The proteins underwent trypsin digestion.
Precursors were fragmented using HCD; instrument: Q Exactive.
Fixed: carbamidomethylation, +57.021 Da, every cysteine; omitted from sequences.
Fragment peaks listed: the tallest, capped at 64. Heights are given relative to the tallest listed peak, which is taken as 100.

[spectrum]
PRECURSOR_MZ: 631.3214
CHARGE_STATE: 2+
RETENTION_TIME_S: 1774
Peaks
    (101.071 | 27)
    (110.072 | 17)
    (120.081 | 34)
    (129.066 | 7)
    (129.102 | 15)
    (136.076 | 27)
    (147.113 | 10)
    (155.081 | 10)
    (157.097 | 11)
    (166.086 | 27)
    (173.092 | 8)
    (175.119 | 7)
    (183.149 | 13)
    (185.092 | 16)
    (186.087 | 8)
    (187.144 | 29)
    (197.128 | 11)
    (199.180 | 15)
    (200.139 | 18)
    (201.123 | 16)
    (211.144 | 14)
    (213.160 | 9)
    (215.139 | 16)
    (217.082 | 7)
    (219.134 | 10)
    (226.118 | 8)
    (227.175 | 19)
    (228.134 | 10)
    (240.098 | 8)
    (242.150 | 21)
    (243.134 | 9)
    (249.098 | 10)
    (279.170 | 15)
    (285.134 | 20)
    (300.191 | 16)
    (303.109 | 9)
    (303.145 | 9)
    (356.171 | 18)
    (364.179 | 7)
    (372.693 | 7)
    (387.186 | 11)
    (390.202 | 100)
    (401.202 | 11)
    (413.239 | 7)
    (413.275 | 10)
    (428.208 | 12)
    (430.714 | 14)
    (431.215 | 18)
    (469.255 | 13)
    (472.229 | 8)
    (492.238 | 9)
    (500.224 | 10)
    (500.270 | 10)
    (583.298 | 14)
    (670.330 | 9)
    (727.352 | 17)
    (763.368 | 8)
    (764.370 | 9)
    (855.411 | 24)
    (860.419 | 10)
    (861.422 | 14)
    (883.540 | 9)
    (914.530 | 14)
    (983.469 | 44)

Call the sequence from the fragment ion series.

Precursor m/z 631.3214, charge 2+, neutral mass 1260.628 Da.

b ladder, starting at 1.007 for a proton, read from the N-terminus:
b2 285.134: +284.127 = possibly F + H (order not shown)
b3 356.171: +71.037 = A
b4 469.255: +113.084 = L/I
b5 583.298: +114.043 = N
b6 670.330: +87.032 = S
b7 727.352: +57.022 = G
b8 855.411: +128.059 = Q
b9 983.469: +128.058 = Q
From: last b ion; to: whole peptide (MH+ - H2O); difference: 260.16 = possibly F + L/I (order not shown)

Combined: <284.127>ALNSGQQ<260.16>. These steps give only the mass of each gap. Mass does not tell L from I, so L stands for either.

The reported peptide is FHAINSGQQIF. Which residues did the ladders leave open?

284.127: FH, 284.127 by calculation
260.16: IF, 260.152 by calculation
Whole peptide: calculated 1260.625 Da, measured 1260.628.

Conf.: 0.99
Fragment assignments: 101.07 Q immonium, 110.07 H immonium, 120.08 F immonium, 166.09 y1, 279.17 y2, 285.13 b2, 356.17 b3, 364.18 b7^2+, 390.20 y3-NH3, 428.21 b8^2+, 469.26 b4, 492.24 b9^2+, 583.30 b5, 670.33 b6, 727.35 b7, 855.41 b8, 983.47 b9